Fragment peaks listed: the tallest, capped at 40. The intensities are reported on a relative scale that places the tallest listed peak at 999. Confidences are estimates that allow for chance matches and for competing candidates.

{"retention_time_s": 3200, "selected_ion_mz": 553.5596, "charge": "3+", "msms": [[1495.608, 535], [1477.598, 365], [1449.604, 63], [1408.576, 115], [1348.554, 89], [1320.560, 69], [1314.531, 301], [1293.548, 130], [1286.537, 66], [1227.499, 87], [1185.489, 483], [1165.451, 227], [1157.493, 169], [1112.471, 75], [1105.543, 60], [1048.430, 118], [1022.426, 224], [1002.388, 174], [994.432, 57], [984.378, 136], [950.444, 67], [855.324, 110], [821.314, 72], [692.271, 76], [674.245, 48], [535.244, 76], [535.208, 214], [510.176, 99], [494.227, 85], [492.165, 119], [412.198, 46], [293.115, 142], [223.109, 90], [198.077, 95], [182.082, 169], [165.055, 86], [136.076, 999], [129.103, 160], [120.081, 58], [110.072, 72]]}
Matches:
* YSDKYFDEHYEY, very high, 99%
Mods: none
Theoretical neutral mass: 1657.6573 Da
Precursor mass error: -0.2 ppm
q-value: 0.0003
From protein: Cyclin-dependent kinases regulatory subunit 2 (CKS2, P33552)
Measured neutral mass: 1657.657 Da
Peaks accounted for: y1 (182.082); y6 (855.324); y7 (1002.388); y8 (1165.451); y9 (1293.548); y10 (1408.576); y11 (1495.608); b4 (494.227); b8 (1048.430); b9 (1185.489); b10 (1348.554); b11 (1477.598); y2-H2O (293.115); y7-H2O (984.378); a2 (223.109); a9 (1157.493); a10 (1320.560); a11 (1449.604); immonium H (110.072); immonium F (120.081); immonium Y (136.076)

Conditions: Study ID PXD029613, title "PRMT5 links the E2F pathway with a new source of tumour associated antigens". Sample from Homo sapiens. Conditions of this sample: strain: HCT116; material: colon cancer cells. The peptides under study were measured in the absence of a protease digestion step. Source instrument: Orbitrap Fusion Lumos.